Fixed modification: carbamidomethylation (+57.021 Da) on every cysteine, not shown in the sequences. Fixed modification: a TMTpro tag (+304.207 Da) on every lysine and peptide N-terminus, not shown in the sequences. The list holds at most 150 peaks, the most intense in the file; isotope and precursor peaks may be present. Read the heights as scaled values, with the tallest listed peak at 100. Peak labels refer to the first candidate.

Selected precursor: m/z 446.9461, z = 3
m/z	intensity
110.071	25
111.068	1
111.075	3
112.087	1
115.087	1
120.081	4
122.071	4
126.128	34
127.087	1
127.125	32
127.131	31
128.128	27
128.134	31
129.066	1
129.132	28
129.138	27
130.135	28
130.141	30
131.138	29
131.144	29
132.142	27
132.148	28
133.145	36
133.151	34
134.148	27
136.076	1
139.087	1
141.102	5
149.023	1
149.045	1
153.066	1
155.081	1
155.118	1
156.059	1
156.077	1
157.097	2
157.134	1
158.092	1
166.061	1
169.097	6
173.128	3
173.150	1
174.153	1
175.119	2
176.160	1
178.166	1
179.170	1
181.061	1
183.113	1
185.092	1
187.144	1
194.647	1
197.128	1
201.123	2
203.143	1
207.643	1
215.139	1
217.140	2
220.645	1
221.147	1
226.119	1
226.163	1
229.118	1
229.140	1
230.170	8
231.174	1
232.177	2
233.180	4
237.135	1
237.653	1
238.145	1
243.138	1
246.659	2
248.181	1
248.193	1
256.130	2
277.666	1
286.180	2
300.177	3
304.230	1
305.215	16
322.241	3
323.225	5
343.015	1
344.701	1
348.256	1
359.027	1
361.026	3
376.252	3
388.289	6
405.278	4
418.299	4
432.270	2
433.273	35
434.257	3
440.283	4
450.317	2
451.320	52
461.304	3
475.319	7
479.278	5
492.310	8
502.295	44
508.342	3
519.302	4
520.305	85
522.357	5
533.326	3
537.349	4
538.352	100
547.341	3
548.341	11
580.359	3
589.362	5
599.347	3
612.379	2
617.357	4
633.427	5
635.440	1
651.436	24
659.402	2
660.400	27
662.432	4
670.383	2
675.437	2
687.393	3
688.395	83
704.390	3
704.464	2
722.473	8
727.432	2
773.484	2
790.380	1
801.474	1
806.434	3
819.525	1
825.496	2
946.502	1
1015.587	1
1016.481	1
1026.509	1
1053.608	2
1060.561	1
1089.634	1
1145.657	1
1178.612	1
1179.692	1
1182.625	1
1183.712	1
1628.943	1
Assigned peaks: reporter (126.128) | reporter (127.125) | reporter (127.131) | reporter (128.128) | reporter (128.134) | reporter (129.132) | reporter (129.138) | reporter (130.135) | reporter (130.141) | reporter (131.138) | reporter (131.144) | reporter (132.142) | reporter (132.148) | reporter (133.145) | reporter (133.151) | reporter (134.148) | internal PA-CO (141.102) | internal SP-CO (157.097) | internal PA (169.097) | internal LS-CO (173.128) | internal LS-H2O (183.113) | internal SP (185.092) | internal LS (201.123) | y(1)++ (226.163) | internal SPA (256.130) | whole tag (305.215) | a(1) (405.278) | b(1) (433.273) | y(1) (451.320) | a(2) (492.310) | b(2)-H2O (502.295) | b(2) (520.305) | y(2) (538.352) | a(3) (589.362) | b(3)-H2O (599.347) | b(3) (617.357) | y(3)-H2O (633.427) | y(3) (651.436) | a(4) (660.400) | b(4)-H2O (670.383) | b(4) (688.395) | y(4)-H2O (704.464) | y(4) (722.473) | a(5) (773.484) | b(5) (801.474) | y(5) (819.525)
Best hit: QSPALSK
Confidence: confident
Chemical formula: C47[13C]14H105N11[15N]4O17
Explained intensity: 82%
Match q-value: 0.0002
Neutral mass: 1337.816 Da
Residues whose order the peaks leave open: none

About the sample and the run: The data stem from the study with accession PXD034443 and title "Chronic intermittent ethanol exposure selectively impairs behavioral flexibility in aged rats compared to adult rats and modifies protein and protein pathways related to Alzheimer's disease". Species of origin: Rattus norvegicus. The sample: material: hippocampus; time: young adult (8 weeks old at start); tmt mix: ethanol gavage and water gavage rats; fraction: 8. The proteins had been digested by trypsin. Instrument for these spectra: Q Exactive HF.